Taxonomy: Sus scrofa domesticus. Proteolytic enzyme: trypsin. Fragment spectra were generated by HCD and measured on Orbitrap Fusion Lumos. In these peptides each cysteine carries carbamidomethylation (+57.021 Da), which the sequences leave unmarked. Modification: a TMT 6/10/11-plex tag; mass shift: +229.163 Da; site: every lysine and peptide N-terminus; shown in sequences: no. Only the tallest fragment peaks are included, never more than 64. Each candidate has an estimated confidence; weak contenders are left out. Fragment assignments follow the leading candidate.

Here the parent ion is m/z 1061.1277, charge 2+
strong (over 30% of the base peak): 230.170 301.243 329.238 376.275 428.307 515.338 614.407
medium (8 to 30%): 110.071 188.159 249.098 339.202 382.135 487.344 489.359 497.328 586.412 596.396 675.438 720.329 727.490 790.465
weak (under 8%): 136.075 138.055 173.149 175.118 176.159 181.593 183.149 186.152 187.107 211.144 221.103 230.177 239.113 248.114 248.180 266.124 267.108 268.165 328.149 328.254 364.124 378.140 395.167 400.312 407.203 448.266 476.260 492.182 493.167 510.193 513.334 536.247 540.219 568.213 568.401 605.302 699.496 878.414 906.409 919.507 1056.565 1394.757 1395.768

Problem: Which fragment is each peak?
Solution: y_1 +K = 376.28, y_2 +L = 489.36, y_3 +W = 675.44, y_4 +D = 790.47, y_5 +E = 919.51, y_6 +H = 1056.57, y_9 +PIQ = 1394.76, b_1 +V = 329.24, b_2 +V = 428.31, b_3 +S = 515.34, b_4 +V = 614.41, b_5 +L = 727.49, b_3-H2O = 497.33, b_4-H2O = 596.40, a_1 = 301.24, a_2 = 400.31, a_3 = 487.34, a_4 = 586.41, a_5 = 699.50, internal LP-CO = 183.15, internal VS = 187.11, internal LP = 211.14, internal HE-CO = 239.11, internal HE-H2O = 249.10, internal QH = 266.12, internal HE = 267.11, internal PIQ = 339.20, internal HED-H2O = 364.12, internal HED = 382.14, internal QHE = 395.17, internal PIQH = 476.26, internal QHED = 510.19, internal HEDW = 568.21, internal PIQHE = 605.30, internal PIQHED = 720.33, imm H = 110.07, cleaved tag = 230.17, y_9 isotope = 1395.77

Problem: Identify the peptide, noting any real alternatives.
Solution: VVSVLPIQHEDWLK 99%